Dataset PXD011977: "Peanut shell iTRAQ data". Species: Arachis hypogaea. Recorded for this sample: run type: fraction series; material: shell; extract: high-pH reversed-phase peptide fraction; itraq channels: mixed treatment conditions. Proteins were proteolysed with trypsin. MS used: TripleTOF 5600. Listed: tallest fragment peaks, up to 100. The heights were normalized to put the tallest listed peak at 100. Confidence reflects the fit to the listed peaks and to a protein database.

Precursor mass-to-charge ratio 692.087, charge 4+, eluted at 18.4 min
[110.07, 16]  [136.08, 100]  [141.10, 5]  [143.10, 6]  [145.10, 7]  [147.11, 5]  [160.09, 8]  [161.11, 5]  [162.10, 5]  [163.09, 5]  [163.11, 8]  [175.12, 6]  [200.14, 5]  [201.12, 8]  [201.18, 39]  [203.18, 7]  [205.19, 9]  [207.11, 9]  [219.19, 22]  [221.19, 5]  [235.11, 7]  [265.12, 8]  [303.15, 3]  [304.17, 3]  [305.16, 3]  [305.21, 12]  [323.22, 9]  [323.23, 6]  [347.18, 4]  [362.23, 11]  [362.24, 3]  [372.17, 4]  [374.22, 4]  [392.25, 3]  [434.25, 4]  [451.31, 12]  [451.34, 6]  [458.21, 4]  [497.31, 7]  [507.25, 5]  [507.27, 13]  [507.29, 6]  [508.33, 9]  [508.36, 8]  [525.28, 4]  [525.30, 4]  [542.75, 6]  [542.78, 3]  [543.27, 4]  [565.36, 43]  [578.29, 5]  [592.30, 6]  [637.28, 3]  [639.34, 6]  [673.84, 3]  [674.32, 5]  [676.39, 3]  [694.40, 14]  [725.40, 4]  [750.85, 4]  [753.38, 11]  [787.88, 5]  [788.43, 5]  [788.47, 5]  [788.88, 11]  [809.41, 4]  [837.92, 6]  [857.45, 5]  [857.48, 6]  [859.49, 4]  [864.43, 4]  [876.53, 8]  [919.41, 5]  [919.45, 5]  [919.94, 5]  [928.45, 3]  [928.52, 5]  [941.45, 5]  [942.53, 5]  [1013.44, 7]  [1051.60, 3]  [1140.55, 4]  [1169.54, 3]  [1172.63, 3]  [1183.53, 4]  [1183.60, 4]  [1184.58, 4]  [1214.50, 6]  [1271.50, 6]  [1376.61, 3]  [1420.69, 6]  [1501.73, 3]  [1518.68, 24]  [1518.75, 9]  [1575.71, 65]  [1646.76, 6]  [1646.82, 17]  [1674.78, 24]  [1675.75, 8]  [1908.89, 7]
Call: [iTRAQ8plex]-SDYREEVYGDGVYAYEGGK[iTRAQ8plex]
Est. probability: 0.99
Molecular formula: C109[13C]14H181N29[15N]2O41
Calculated mass: 2764.3442 Da
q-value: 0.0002
Measured neutral mass: 2764.319 Da
Order taken from the database: Y3-V7, G9-D10
Annotation:
y1	451.31
y3	565.36
y4	694.40
y5	857.48
y6	928.52
b1	392.25
b2	507.27
b7	1183.60
b7(2+)	592.30
b8(2+)	673.84
b10	1518.68
b11	1575.71
b12	1674.78
b13(2+)	919.41
b14	1908.89
y4-18	676.39
y8-18	1172.63
b4-17	809.41
b10-18(2+)	750.85
immonium Y	136.08
whole tag	305.21